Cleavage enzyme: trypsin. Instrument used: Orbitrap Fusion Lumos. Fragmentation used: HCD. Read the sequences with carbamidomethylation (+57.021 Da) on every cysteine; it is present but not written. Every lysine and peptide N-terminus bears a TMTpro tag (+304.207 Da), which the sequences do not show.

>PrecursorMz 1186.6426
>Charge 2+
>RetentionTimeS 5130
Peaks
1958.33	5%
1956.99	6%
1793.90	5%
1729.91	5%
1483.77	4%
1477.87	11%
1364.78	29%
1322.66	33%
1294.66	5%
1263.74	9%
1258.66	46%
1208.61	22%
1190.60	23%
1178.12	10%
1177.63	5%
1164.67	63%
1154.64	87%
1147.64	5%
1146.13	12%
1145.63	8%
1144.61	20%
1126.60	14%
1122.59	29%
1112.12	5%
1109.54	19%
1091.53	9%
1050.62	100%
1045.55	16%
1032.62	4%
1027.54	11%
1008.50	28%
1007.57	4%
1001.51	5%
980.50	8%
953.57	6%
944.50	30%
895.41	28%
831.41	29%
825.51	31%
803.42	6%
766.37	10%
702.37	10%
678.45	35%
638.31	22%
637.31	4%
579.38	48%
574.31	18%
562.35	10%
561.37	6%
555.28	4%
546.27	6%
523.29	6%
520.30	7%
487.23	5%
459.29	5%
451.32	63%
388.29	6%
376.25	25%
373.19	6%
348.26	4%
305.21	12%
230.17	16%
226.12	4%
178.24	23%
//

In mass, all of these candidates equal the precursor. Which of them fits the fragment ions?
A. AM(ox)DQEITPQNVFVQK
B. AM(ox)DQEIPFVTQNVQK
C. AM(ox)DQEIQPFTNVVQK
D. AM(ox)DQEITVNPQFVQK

D. Matching the b and y ions to the spectrum gives 15 for A, 12 for B, 12 for C and 20 for D.

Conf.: confident
Assigned peaks: 226.12 is int. PQ | 305.21 is cleaved tag | 348.26 is a1 | 373.19 is int. PQF | 376.25 is b1 | 451.32 is y1 | 459.29 is b2-CH4SO | 487.23 is int. NPQF | 523.29 is b2 | 561.37 is y2-H2O | 562.35 is y2-NH3 | 574.31 is b3-CH4SO | 579.38 is y2 | 638.31 is b3 | 678.45 is y3 | 702.37 is b4-CH4SO | 766.37 is b4 | 825.51 is y4 | 831.41 is b5-CH4SO | 895.41 is b5 | 944.50 is b6-CH4SO | 953.57 is y5 | 980.50 is a6 | 1008.50 is b6 | 1045.55 is b7-CH4SO | 1050.62 is y6 | 1091.53 is b7-H2O | 1109.54 is b7 | 1144.61 is b8-CH4SO | 1147.64 is y7-NH3 | 1154.64 is precursor-CH4SO++ | 1164.67 is y7 | 1177.63 is precursor-H2O++ | 1178.12 is precursor-NH3++ | 1190.60 is b8-H2O | 1208.61 is b8 | 1258.66 is b9-CH4SO | 1263.74 is y8 | 1294.66 is a9 | 1322.66 is b9 | 1364.78 is y9 | 1477.87 is y10 | 1483.77 is b11-CH4SO | 1729.91 is b13-CH4SO | 1793.90 is b13